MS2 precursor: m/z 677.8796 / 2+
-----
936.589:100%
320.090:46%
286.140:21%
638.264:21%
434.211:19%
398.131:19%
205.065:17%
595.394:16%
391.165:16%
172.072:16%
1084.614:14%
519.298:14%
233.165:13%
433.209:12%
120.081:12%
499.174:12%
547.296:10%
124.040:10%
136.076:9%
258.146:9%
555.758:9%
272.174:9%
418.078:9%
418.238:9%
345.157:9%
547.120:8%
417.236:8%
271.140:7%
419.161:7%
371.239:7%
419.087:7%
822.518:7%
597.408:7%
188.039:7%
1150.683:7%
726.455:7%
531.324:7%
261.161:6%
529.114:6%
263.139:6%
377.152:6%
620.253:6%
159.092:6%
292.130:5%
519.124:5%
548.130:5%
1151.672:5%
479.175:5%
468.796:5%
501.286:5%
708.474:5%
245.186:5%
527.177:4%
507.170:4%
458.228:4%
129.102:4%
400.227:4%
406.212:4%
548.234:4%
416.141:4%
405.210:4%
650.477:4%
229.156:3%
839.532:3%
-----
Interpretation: GM[Oxidation]DVPLELIVPR (90%)
PTMs: oxidation on M2
Mass error: +8.9 ppm
Backbone bonds with an ion: 8 of 11
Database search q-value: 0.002
From protein: DRTGG domain-containing protein (SAMN02745219_01242, A0A1M6EMC6)
Precursor neutral mass: 1353.745 Da
Fragment annotation: 936.589 [y8] | 320.090 [b3] | 205.065 [b2] | 391.165 [a4] | 272.174 [y2] | 419.161 [b4] | 371.239 [y3] | 822.518 [y7-NH3] | 597.408 [y5] | 1150.683 [y10] | 726.455 [y6] | 468.796 [y8^2] | 839.532 [y7]

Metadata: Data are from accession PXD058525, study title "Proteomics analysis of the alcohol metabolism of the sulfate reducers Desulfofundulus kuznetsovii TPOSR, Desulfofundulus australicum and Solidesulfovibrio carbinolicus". Digestion protease: trypsin. Instrument: Orbitrap Exploris 480, HCD.